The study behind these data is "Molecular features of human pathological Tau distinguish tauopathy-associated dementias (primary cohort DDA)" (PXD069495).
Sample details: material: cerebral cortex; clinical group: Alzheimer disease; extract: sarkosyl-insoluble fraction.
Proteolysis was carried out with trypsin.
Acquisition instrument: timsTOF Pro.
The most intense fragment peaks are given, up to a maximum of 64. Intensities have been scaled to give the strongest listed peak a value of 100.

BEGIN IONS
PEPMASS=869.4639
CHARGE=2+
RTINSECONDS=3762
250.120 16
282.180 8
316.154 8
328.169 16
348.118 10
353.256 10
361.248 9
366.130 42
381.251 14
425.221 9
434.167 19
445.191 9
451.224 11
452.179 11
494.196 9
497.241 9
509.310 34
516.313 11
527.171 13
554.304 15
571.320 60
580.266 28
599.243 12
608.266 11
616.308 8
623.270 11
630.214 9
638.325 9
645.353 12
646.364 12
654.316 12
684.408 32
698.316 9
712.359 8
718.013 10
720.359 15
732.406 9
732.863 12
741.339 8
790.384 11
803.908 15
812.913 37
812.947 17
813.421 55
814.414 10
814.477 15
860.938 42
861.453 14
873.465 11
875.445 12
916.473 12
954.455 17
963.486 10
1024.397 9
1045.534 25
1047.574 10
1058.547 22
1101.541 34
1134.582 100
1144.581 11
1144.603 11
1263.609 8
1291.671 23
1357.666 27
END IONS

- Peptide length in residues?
  Length: 15 residues.

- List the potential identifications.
  LPAVQQNNLDEDLIR (99%)

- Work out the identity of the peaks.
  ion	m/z
b3+	282.180
a4+	353.256
b4+	381.251
b5+	509.310
y4+	516.313
int(PAVQQN)	638.325
y5+	645.353
y12-NH3++	720.359
y14-H2O++	803.908
y14++	812.913
y14++ iso1	813.421
parent-NH3++	860.938
y7+	873.465
y9+	1101.541
y11+	1357.666

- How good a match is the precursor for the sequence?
  The m/z calculates to 869.4601, so the error is +4.3 ppm.

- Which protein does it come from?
  Ubiquitin-like modifier-activating enzyme 1 (UBA1, P22314), residues 370 to 384.